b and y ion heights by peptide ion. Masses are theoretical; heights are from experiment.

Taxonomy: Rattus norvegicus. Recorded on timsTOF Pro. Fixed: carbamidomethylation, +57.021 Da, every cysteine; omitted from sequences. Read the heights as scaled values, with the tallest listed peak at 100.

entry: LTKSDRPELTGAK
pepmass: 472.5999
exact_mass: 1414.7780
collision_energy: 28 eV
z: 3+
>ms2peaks
436.253  50 "y8(2+)"; 489.303  76 "y5"; 537.283  76 "y10(2+)"; 571.314  67 "b10(2+)"; 601.330  100 "y11(2+)"
618.346  66 "y6"; 651.854  97 "y12(2+)"; 715.398  32 "y7"; 871.500  50 "y8"; 986.527  7 "y9"
1073.559  59 "y10"
//

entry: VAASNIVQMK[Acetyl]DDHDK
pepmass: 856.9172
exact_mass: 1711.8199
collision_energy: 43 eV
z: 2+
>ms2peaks
329.182  31 "b4"; 399.199  68 "y3"; 443.225  28 "b5"; 514.226  46 "y4"; 556.309  65 "b6"
629.253  55 "y5"; 655.377  61 "b7"; 783.436  17 "b8"; 799.358  76 "y6"; 914.476  14 "b9"
930.399  53 "y7"; 1058.457  100 "y8"; 1084.582  26 "b10"; 1157.526  55 "y9"; 1270.610  24 "y10"
1384.653  8 "y11"
//

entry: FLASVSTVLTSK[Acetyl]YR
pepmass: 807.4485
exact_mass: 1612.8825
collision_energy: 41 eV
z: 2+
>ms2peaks
261.160  24 "b2"; 332.197  36 "b3"; 338.182  36 "y2"; 419.229  47 "b4"; 518.297  35 "b5"
595.320  30 "y4"; 605.329  8 "b6"; 696.367  100 "y5"; 706.377  5 "b7"; 809.452  58 "y6"
908.520  24 "y7"; 918.529  31 "b9"; 1009.568  19 "y8"; 1019.577  19 "b10"; 1096.600  24 "y9"
1195.668  29 "y10"; 1282.700  4 "y11"; 1353.737  21 "y12"
//

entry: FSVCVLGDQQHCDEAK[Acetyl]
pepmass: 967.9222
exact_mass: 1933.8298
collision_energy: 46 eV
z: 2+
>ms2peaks
235.108  39 "b2"; 260.160  79 "y2"; 389.203  49 "y3"; 494.207  73 "b4"; 504.230  100 "y4"
593.275  58 "b5"; 664.261  58 "y5"; 706.359  44 "b6"; 763.381  8 "b7"; 801.320  62 "y6"
878.408  24 "b8"; 929.378  15 "y7"; 1006.466  36 "b9"; 1057.437  30 "y8"; 1134.525  62 "b10"
1172.464  30 "y9"; 1229.485  51 "y10"; 1271.584  32 "b11"; 1342.569  61 "y11"; 1431.614  16 "b12"
1441.638  29 "y12"; 1601.668  12 "y13"
//

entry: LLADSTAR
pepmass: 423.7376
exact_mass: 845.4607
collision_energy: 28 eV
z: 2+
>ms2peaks
227.175  31 "b2"; 347.204  60 "y3"; 434.236  63 "y4"; 549.263  17 "y5"; 620.300  100 "y6"
672.356  30 "b7"; 733.384  58 "y7"
//

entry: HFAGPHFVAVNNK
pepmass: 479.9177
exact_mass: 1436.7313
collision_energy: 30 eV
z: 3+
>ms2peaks
285.135  65 "b2"; 356.172  92 "b3"; 413.193  64 "b4"; 447.224  57 "b8(2+)"; 474.267  100 "y4"
510.246  84 "b5"; 545.304  78 "y5"; 577.309  82 "y11(2+)"; 644.373  8 "y6"; 650.844  82 "y12(2+)"
791.441  42 "y7"; 928.500  28 "y8"
//

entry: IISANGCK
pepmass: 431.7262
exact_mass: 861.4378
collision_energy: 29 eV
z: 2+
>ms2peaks
307.143  24 "y2"; 364.165  9 "y3"; 478.208  26 "y4"; 549.245  41 "y5"; 636.277  100 "y6"
716.340  6 "b7"; 749.361  22 "y7"
//

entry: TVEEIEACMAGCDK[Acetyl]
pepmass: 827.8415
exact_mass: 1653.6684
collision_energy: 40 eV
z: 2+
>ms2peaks
304.150  94 "y2"; 330.166  53 "b3"; 459.209  51 "b4"; 464.181  88 "y3"; 521.202  49 "y4"
572.293  55 "b5"; 592.240  73 "y5"; 701.335  51 "b6"; 723.280  42 "y6"; 772.372  62 "b7"
883.311  100 "y7"; 932.403  60 "b8"; 954.348  68 "y8"; 1063.443  81 "b9"; 1083.390  58 "y9"
1196.474  53 "y10"
//

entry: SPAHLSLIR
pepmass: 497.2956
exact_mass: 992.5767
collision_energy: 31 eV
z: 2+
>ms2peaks
256.129  19 "b3"; 288.203  20 "y2"; 393.188  21 "b4"; 401.287  15 "y3"; 488.319  56 "y4"
506.272  15 "b5"; 593.304  15 "b6"; 601.403  98 "y5"; 706.388  17 "b7"; 738.462  100 "y6"
809.499  64 "y7"; 819.472  16 "b8"; 906.552  15 "y8"
//

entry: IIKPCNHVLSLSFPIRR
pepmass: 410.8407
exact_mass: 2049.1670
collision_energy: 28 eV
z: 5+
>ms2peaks
388.232  85 "y6(2+)"; 488.290  80 "y8(2+)"; 541.357  55 "y4"; 544.832  76 "y9(2+)"; 775.457  100 "y6"
888.541  50 "y7"; 975.573  42 "y8"; 1088.657  48 "y9"; 1187.726  24 "y10"
//

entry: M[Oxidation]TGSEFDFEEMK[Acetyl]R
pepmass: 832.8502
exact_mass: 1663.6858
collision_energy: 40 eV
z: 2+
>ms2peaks
249.090  29 "b2"; 345.224  54 "y2"; 393.144  44 "b4"; 476.265  40 "y3"; 522.186  63 "b5"
605.308  100 "y4"; 669.255  40 "b6"; 734.350  46 "y5"; 784.282  42 "b7"; 881.419  28 "y6"
931.350  44 "b8"; 996.445  48 "y7"; 1143.514  38 "y8"; 1189.435  41 "b10"; 1272.557  40 "y9"
1320.476  36 "b11"; 1359.589  14 "y10"; 1416.610  32 "y11"; 1517.658  30 "y12"
//

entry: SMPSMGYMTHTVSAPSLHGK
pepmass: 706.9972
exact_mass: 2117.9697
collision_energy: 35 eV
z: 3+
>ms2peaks
316.133  57 "b3"; 341.193  100 "y3"; 448.253  64 "y9(2+)"; 541.309  59 "y5"; 617.831  43 "y12(2+)"
638.362  60 "y6"; 709.399  67 "y7"; 793.393  89 "y15(2+)"; 796.431  47 "y8"; 858.913  81 "y16(2+)"
885.330  40 "b8"; 895.500  55 "y9"; 902.429  55 "y17(2+)"; 950.956  80 "y18(2+)"; 996.547  56 "y10"
1133.606  34 "y11"; 1234.654  40 "y12"
//

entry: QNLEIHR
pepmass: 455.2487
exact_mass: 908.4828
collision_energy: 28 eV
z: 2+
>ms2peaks
243.109  26 "b2"; 312.178  64 "y2"; 425.262  65 "y3"; 485.235  34 "b4"; 554.305  100 "y4"
667.389  45 "y5"; 781.432  19 "y6"
//

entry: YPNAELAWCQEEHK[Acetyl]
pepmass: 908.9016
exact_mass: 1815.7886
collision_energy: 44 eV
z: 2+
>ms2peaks
326.182  95 "y2"; 375.166  53 "b3"; 446.203  73 "b4"; 455.225  38 "y3"; 575.246  70 "b5"
584.267  100 "y4"; 688.330  57 "b6"; 712.326  16 "y5"; 759.367  58 "b7"; 872.357  32 "y6"
945.446  71 "b8"; 1058.436  77 "y7"; 1105.477  32 "b9"; 1129.473  40 "y8"; 1242.557  33 "y9"
1371.600  43 "y10"; 1556.680  32 "y12"
//